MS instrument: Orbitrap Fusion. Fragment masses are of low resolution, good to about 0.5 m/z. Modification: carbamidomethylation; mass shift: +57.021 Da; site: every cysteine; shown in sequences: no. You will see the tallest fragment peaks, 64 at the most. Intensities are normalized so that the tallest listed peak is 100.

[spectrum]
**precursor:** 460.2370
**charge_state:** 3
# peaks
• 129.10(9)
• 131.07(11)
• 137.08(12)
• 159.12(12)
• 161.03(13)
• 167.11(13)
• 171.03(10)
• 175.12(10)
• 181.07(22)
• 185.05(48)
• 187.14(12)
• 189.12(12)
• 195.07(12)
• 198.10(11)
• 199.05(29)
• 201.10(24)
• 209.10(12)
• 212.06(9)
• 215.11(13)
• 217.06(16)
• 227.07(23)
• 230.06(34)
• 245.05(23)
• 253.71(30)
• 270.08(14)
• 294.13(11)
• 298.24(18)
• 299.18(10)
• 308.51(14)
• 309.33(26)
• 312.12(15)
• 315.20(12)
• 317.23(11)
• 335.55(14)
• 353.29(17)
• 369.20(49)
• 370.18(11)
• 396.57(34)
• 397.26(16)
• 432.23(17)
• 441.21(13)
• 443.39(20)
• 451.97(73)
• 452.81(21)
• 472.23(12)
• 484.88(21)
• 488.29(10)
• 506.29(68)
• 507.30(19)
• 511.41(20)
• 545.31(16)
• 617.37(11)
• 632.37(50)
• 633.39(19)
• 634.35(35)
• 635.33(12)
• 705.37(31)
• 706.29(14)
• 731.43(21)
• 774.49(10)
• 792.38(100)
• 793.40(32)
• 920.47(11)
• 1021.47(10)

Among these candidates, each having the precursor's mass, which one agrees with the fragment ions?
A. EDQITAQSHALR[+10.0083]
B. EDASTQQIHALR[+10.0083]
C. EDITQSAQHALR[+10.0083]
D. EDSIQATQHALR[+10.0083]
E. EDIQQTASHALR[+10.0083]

Answer: C

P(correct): 99%
Peak annotations: y1-H2O at 167.11 | y1 at 185.05 | a2 at 217.06 | b2-H2O at 227.07 | b2 at 245.05 | y4²⁺ at 253.71 | y2 at 298.24 | y6²⁺ at 353.29 | y3 at 369.20 | y3 iso1 at 370.18 | y7²⁺ at 396.57 | b4-H2O at 441.21 | y4-H2O at 488.29 | y4 at 506.29 | y4 iso1 at 507.30 | y9²⁺ at 511.41 | y5 at 634.35 | y5 iso1 at 635.33 | y6 at 705.37 | y6 iso1 at 706.29 | y7 at 792.38 | y7 iso1 at 793.40 | y8 at 920.47 | y9 at 1021.47